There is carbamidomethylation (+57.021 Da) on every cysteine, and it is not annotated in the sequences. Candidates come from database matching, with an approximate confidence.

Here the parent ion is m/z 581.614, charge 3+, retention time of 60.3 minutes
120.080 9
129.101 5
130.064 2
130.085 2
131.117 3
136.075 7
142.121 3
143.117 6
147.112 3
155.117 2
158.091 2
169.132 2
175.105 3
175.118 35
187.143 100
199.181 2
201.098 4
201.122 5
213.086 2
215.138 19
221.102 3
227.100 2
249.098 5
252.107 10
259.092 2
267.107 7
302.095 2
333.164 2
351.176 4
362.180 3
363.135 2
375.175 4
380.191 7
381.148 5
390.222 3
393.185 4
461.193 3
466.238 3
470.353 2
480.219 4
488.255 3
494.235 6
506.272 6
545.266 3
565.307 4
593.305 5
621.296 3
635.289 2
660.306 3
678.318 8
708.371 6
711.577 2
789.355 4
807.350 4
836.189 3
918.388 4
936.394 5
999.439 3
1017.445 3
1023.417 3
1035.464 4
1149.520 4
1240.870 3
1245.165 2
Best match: TLLEHNVEEGDIW(diox)R (confidence 90%)
Chemical formula: C75H115N21O27
Theoretical neutral mass: 1741.8271 Da
Bond coverage: 10 of 13
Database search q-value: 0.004
Order taken from the database: T1-L2, L3-H5
Ions assigned: {"175.118": "y1 +R", "393.185": "y2 +W(diox)", "506.272": "y3 +I", "621.296": "y4 +D", "678.318": "y5 +G", "807.350": "y6 +E", "936.394": "y7 +E", "1035.464": "y8 +V", "1149.520": "y9 +N", "215.138": "b2 +TL", "708.371": "b6", "158.091": "y1-NH3", "375.175": "y2-H2O", "488.255": "y3-H2O", "660.306": "y5-H2O", "789.355": "y6-H2O", "918.388": "y7-H2O", "1017.445": "y8-H2O", "635.289": "y10-NH3++", "187.143": "a2", "249.098": "int. EH-H2O", "252.107": "int. HN", "259.092": "int. EE", "267.107": "int. EH", "302.095": "int. EGD", "351.176": "int. HNV", "362.180": "int. LEH-H2O", "380.191": "int. LEH", "381.148": "int. EHN", "480.219": "int. EHNV", "494.235": "int. LEHN"}

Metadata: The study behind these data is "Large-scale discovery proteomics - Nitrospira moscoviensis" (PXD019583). The biological material was derived from Nitrospira moscoviensis. Recorded for this sample: run type: fraction series; strain: M-1; genome: NZ_CP011801.1; material: cells; medium: NOB mineral salts medium with nitrite; setting: membrane bioreactor, steady state; extract: soluble protein fraction, high pH reversed-phase fractionated; fraction: high pH fraction 3. Protease for the digest: trypsin. The experiment used Q Exactive as its mass spectrometer.